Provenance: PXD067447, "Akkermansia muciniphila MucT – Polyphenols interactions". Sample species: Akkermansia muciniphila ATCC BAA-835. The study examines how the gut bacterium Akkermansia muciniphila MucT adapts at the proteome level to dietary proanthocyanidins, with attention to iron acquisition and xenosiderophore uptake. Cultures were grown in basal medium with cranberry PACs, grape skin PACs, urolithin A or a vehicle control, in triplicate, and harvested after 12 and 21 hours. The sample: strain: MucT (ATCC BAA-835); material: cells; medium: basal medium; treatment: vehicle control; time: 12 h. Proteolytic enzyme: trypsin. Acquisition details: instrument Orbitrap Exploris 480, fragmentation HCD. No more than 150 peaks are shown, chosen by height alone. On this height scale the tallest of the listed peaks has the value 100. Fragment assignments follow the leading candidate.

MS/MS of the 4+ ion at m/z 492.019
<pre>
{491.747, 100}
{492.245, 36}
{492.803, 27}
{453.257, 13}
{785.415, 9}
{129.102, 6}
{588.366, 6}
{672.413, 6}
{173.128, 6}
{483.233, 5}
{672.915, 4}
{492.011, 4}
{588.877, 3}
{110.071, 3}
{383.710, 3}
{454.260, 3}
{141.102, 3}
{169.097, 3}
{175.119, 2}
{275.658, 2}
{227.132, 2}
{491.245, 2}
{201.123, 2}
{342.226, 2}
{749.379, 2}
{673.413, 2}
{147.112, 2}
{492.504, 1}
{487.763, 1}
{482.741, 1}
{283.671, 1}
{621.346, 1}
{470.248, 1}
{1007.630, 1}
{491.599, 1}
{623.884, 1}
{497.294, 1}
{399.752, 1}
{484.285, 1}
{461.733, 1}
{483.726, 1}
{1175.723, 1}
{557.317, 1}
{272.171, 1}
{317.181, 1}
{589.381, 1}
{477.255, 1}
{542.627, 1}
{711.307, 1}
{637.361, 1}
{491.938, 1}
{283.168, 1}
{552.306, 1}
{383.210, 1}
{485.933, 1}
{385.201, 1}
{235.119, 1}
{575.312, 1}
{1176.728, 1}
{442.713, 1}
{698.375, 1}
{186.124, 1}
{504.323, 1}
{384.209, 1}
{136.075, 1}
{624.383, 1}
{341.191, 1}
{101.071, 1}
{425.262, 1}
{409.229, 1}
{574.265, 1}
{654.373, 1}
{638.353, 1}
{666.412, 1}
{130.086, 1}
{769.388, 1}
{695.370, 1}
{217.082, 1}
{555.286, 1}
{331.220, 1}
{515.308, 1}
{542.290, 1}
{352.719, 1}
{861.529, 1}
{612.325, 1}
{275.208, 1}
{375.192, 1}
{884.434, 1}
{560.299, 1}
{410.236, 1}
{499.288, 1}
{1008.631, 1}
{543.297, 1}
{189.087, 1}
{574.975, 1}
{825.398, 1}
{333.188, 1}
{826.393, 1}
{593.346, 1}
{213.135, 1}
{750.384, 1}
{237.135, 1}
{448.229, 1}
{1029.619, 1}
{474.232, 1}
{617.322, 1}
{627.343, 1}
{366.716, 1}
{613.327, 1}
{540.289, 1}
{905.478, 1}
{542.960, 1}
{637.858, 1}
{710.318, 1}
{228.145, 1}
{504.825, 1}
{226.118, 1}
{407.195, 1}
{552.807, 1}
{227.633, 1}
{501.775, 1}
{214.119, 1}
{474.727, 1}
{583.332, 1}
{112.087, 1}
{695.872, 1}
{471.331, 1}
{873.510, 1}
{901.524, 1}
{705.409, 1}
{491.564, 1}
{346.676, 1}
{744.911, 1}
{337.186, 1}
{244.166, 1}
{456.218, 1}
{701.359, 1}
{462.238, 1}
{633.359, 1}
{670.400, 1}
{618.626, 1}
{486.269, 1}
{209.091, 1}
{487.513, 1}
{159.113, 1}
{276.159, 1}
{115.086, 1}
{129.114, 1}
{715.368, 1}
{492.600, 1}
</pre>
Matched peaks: {"129.10": "y1-H2O", "110.07": "immonium H", "749.38": "y7", "147.11": "y1", "487.76": "p-NH3++++", "317.18": "b5++", "542.63": "b15+++ 13C", "637.36": "b12++", "552.31": "b10++", "186.12": "y2-H2O", "341.19": "y3", "130.09": "y1-NH3", "555.29": "y5", "542.29": "b15+++", "375.19": "y7++", "560.30": "y11++", "543.30": "b15+++ 13C3", "750.38": "y7 13C", "617.32": "y12++", "366.72": "b6++", "542.96": "b15+++ 13C2", "637.86": "b12++ 13C", "552.81": "b10++ 13C", "501.78": "b9++", "112.09": "immonium R-NH3", "346.68": "y6++", "456.22": "y4", "633.36": "b5", "487.51": "p-H2O++++", "129.11": "a1"}
Rank 1: RNKPHVNVGTIGHVDHGK [0.90]
Modified residues: none | Calculated mass: 1964.0453 Da | Bond coverage: 11 of 17 | Source protein: Elongation factor Tu (tuf, B2UQY9) | Position in protein: 8-25 | Protein's organism: Akkermansia muciniphila | Order not shown by the fragments: R1-H5, V8-G9, H16-G17